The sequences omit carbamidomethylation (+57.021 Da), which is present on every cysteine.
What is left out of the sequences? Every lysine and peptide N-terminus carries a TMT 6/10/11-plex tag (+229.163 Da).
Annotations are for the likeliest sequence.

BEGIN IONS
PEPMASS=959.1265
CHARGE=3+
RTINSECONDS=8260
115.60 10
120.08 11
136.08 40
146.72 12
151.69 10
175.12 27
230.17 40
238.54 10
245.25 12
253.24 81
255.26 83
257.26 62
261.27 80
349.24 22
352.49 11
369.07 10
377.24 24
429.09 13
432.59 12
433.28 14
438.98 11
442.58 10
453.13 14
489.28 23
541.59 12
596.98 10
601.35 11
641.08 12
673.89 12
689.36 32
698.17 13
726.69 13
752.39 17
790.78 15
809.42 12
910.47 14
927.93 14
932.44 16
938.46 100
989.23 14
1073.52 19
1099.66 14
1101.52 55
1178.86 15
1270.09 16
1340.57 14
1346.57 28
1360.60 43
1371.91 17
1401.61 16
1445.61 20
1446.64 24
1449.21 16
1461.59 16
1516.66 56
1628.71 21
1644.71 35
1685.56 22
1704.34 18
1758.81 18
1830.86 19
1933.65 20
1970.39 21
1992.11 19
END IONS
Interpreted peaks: 175.12 y1+, 489.28 y4+, 689.36 y6+, 932.44 y8+, 377.24 b1+, 752.39 b4+, 809.42 b5+, 938.46 b6+, 1101.52 b7+, 1346.57 y11-NH3+, 349.24 a1+, 910.47 a6+, 120.08 Imm-F, 136.08 Imm-Y, 230.17 intact tag
Possible sequences:
1. FFNNGEYIQAVCDRNEAENISR, probable, 90%
PTMs: only the fixed ones
Calculated mass: 2874.3558 Da
Error: +0.7 ppm
Share of listed intensity explained: 30%
Bond coverage: 9 of 21
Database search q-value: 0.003
Protein's organism: Mytilus galloprovincialis
Residues the ladder does not order: F2-N4, I8-R14, N15-E16, A17-E18, N19-S21

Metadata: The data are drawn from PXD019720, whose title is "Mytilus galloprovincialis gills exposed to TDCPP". The sample was taken from Mytilus galloprovincialis. Sample conditions: run type: fraction series; material: gills; mixed conditions: control, solvent control (acetone) and TDCPP 10 µg/L at 7 and 28 days; extract: high pH reversed-phase peptide fraction; fraction: fraction 4. Proteins were proteolysed with trypsin. The peptides were measured on LTQ Orbitrap Elite.